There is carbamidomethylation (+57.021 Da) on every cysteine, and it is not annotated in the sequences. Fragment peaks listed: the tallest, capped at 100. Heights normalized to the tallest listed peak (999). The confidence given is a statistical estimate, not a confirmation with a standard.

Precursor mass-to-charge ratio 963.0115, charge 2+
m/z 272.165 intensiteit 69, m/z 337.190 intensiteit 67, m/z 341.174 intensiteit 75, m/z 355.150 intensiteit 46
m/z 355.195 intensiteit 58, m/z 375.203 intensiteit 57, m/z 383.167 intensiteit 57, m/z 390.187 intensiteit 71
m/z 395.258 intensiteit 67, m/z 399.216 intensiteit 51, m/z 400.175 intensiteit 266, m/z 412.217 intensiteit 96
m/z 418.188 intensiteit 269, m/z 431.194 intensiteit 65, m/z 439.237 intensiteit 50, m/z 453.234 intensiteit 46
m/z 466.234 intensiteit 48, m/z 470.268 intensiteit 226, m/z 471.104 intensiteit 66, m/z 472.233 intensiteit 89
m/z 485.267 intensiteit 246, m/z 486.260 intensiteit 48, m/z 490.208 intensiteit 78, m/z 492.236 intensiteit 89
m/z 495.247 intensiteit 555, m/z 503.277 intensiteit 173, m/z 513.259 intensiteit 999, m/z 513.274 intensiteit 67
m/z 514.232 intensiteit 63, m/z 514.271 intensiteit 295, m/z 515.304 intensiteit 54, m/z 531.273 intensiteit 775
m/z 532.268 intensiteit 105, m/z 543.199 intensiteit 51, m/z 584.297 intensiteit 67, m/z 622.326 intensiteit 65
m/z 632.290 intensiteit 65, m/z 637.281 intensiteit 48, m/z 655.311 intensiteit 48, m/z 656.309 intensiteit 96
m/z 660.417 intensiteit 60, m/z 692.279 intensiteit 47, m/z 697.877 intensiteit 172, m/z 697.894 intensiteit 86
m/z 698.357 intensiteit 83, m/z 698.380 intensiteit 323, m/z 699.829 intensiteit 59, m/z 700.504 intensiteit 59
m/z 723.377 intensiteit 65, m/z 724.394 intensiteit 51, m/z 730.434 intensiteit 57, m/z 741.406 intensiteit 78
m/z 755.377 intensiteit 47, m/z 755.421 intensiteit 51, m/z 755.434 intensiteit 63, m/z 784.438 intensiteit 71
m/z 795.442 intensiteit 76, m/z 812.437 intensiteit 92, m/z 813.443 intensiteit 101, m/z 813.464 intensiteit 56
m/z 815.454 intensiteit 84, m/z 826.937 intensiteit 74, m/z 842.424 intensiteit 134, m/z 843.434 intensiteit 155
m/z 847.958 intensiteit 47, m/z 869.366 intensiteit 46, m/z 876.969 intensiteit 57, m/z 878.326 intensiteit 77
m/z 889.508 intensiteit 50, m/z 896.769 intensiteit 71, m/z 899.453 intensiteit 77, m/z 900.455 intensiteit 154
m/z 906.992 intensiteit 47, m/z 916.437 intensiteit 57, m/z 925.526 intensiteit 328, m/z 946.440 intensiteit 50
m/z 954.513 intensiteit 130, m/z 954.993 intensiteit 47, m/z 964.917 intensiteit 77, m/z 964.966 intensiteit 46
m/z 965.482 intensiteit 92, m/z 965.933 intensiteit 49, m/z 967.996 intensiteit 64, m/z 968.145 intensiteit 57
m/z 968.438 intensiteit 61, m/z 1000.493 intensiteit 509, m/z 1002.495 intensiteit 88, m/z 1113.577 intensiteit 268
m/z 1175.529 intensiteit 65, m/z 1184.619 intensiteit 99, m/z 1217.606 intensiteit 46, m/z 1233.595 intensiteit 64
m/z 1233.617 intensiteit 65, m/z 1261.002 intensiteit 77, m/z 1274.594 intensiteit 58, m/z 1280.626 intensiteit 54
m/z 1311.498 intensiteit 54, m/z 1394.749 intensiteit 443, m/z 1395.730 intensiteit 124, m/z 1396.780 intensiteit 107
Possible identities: {"TATGSIPLAITGPSSTPTPR": 0.90}
Modifications: none | Chemical formula: C83H141N23O29 | Calculated monoisotopic mass: 1924.0266 Da | Precursor error: -9.4 ppm | Cleavages seen: 10 of 19 | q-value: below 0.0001 | Residues the ladder does not order: T1-A2, T3-S5, P7-L8, P13-T16, P17-T18, P19-R20
What each peak is: 272.165 [y_2]; 355.195 [int GSIP]; 400.175 [b_5-H2O]; 418.188 [b_5]; 470.268 [y_4]; 492.236 [y_10-NH3 2+]; 513.259 [b_6-H2O]; 531.273 [b_6]; 584.297 [y_12-NH3 2+]; 697.877 [y_14 2+]; 741.406 [b_8]; 812.437 [b_9]; 842.424 [y_8]; 876.969 [y_18 2+]; 899.453 [y_9]; 925.526 [b_10]; 1000.493 [y_10]; 1113.577 [y_11]; 1184.619 [y_12]; 1394.749 [y_14]
Probably co-isolated: MLGETCADCGTILLQDK, 2+, precursor 962.93. Ions: 431.194 [b_4]; 503.277 [y_4]; 878.326 [b_8]; 1233.595 [y_11]

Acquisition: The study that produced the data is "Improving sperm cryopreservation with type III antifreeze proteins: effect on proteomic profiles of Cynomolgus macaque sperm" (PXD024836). Conditions of this sample: organism: Macaca fascicularis; material: sperm. The proteins had been digested by trypsin. Mass spectrometer: timsTOF Pro.